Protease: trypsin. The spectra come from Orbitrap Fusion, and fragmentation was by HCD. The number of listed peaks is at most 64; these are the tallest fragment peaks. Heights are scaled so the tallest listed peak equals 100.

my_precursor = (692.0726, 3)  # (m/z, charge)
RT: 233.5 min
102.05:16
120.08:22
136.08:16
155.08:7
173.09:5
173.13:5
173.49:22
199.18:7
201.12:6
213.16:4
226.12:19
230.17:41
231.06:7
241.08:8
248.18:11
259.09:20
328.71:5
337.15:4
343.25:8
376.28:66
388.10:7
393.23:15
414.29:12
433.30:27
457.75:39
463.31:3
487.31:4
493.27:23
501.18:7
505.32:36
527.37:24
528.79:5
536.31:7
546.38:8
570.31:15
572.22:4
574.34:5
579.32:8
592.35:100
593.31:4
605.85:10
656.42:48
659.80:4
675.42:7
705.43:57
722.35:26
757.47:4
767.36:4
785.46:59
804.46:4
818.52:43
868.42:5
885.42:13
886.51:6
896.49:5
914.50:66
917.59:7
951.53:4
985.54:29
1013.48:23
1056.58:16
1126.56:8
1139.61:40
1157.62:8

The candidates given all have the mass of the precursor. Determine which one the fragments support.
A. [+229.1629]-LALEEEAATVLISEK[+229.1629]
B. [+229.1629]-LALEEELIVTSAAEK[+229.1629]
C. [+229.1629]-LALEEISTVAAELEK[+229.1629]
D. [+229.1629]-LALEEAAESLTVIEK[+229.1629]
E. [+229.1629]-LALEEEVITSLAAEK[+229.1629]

A, that is, [+229.1629]-LALEEEAATVLISEK[+229.1629].

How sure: confident
Fragment ions: 102.05: immonium E | 155.08: internal AT-H2O | 173.09: internal AT | 173.13: internal TV-CO | 201.12: internal TV | 213.16: internal VL | 230.17: whole tag | 241.08: internal EE-H2O | 259.09: internal EE | 343.25: b1 | 376.28: y1 | 414.29: b2 | 487.31: y2-H2O | 505.32: y2 | 527.37: b3 | 574.34: y3-H2O | 592.35: y3 | 656.42: b4 | 705.43: y4 | 757.47: a5 | 785.46: b5 | 818.52: y5 | 886.51: a6 | 896.49: b6-H2O | 914.50: b6 | 917.59: y6 | 985.54: b7 | 1056.58: b8 | 1139.61: b9-H2O | 1157.62: b9
Likely interfering peptide: [+229.1629]-FTDEYQLFEELGK[+229.1629] (3+), giving 433.30: y2 | 546.38: y3 | 593.31: b3 | 675.42: y4 | 722.35: b4 | 804.46: y5 | 885.42: b5 | 951.53: y6 | 1013.48: b6 | 1126.56: b7